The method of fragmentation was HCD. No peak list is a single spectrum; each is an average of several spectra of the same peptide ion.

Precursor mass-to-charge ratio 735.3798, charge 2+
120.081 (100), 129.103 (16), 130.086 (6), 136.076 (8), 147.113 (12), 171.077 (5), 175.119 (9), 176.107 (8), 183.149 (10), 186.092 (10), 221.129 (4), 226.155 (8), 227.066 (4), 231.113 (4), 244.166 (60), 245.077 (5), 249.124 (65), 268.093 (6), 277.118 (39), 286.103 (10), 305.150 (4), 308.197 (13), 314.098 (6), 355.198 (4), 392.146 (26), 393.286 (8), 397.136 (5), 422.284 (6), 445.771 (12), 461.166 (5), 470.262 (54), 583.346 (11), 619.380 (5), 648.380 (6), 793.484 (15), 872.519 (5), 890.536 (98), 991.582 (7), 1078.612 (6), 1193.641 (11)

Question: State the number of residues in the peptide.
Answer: It contains 13 residues.

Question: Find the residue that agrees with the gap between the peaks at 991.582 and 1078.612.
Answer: The gap equals 87.030 and corresponds to serine (S), which has a residue mass of 87.032.

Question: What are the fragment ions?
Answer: 147.113 -> y(1) +K, 244.166 -> y(2) +P, 470.262 -> y(4) +PE, 583.346 -> y(5) +L, 793.484 -> y(7) +PL, 890.536 -> y(8) +P, 445.771 -> y(8)++, 991.582 -> y(9) +T, 1078.612 -> y(10) +S, 1193.641 -> y(11) +D, 277.118 -> b(2) +FE, 392.146 -> b(3) +D, 129.103 -> y(1)-H2O, 130.086 -> y(1)-NH3, 226.155 -> y(2)-H2O, 355.198 -> y(3)-H2O, 872.519 -> y(8)-H2O, 461.166 -> b(4)-H2O, 249.124 -> a(2), 227.066 -> internal-ED-H2O, 245.077 -> internal-ED, 308.197 -> internal-PPL, 120.081 -> F immonium

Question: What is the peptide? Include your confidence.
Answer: FEDSTPPLLPEPK
Estimated probability: 99%

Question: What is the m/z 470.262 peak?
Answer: The ion y(4) accounts for m/z 470.262: the last 4 residues (PEPK), charge 1+.